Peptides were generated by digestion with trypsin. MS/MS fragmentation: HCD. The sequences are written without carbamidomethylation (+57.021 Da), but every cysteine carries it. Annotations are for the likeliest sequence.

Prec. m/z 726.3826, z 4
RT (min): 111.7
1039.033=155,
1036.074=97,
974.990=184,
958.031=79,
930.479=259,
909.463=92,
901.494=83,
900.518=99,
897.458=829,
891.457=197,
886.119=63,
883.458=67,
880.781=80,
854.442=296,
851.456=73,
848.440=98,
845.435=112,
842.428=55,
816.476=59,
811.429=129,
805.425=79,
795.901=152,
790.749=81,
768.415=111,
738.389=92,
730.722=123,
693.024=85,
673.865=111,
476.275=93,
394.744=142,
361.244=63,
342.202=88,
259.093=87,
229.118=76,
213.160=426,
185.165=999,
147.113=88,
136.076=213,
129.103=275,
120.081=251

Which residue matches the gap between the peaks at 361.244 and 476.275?
They sit 115.031 apart, and that matches aspartate (D) (residue mass 115.027).

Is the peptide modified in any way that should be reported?
No, none to report.

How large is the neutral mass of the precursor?
2901.501 Da, obtained as 4 × (m/z − 1.00728).

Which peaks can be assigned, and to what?
147.113 y1 +K, 361.244 y3 +LT, 476.275 y4 +D, 673.865 y12++, 738.389 y13++ +E, 795.901 y14++ +D, 845.435 y15++ +V, 909.463 y16++ +Q, 974.990 y17++ +M, 1039.033 y18++ +K, 693.024 y18+++, 730.722 y19+++ +L, 768.415 y20+++ +L, 811.429 y21+++ +E, 854.442 y22+++ +E, 897.458 y23+++ +E, 930.479 y24+++ +V, 213.160 b2 +LV, 342.202 b3 +E, 129.103 y1-H2O, 185.165 a2, 229.118 int(VE), 259.093 int(EE)

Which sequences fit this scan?
LVEEELLKMQVDEAASREDKLDLTK 0.99